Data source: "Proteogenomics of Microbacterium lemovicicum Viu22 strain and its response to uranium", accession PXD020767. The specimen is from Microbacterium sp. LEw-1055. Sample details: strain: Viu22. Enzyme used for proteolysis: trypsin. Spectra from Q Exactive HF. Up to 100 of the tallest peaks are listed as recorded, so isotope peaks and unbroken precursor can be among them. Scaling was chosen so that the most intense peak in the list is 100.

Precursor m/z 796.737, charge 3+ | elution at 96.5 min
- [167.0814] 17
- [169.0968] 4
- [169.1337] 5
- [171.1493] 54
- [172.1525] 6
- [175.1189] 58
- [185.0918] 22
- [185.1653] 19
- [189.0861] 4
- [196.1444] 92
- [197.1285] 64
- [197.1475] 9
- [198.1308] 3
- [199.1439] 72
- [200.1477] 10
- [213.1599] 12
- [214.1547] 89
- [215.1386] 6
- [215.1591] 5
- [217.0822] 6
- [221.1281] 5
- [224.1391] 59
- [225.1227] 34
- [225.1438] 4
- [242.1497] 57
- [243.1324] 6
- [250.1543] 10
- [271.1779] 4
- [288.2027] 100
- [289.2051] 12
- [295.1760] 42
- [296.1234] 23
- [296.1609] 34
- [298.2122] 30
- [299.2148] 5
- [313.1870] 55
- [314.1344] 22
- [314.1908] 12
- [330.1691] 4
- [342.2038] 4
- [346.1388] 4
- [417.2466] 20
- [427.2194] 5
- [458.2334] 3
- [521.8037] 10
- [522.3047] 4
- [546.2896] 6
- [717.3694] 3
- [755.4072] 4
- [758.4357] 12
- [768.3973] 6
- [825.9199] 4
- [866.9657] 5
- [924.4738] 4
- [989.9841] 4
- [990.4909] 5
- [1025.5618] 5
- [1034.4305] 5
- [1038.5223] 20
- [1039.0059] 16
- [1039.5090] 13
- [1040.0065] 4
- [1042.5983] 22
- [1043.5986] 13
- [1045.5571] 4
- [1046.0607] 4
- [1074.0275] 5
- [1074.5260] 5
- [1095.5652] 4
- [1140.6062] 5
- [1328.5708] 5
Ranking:
#1 QLAPSELDTFEDQRLVEELR (99%)
Modified residues: none; Calculated monoisotopic mass: 2387.1969 Da; Protein match: Large ribosomal subunit protein uL29 (rpmC, A0A147EWG0); Location: 7-26; Precursor neutral mass: 2387.189 Da; Order not fixed by the main ion series: Q1-L2, S5-T9, F10-D12, Q13-R14, L15-V16
What each peak is: 175.1189 y1 +R, 288.2027 y2 +L, 417.2466 y3 +E, 546.2896 y4 +E, 758.4357 y6 +LV, 1042.5983 y8 +QR, 521.8037 y8^2, 717.3694 y11^2 +FED, 989.9841 y16^2, 1038.5223 y17^2 +P, 1074.0275 y18^2 +A, 242.1497 b2 +QL, 313.1870 b3 +A, 271.1779 y2-NH3, 1025.5618 y8-NH3, 1140.6062 y9-NH3, 224.1391 b2-H2O, 225.1227 b2-NH3, 295.1760 b3-H2O, 296.1609 b3-NH3, 214.1547 a2, 167.0814 int. PS-H2O, 169.0968 int. AP, 185.0918 int. PS, 185.1653 int. LV-CO, 189.0861 int. SE-CO, 213.1599 int. LV, 215.1386 int. EL-CO, 217.0822 int. SE, 243.1324 int. EL, 296.1234 int. PSE-H2O, 314.1344 int. PSE, 342.2038 int. LVE, 427.2194 int. PSEL, 215.1591 a2 M+1, 225.1438 b2-H2O M+1, 289.2051 y2 M+1, 314.1908 b3 M+1, 522.3047 y8^2 M+1, 990.4909 y16^2 M+1, 1043.5986 y8 M+1, 1074.5260 y18^2 M+1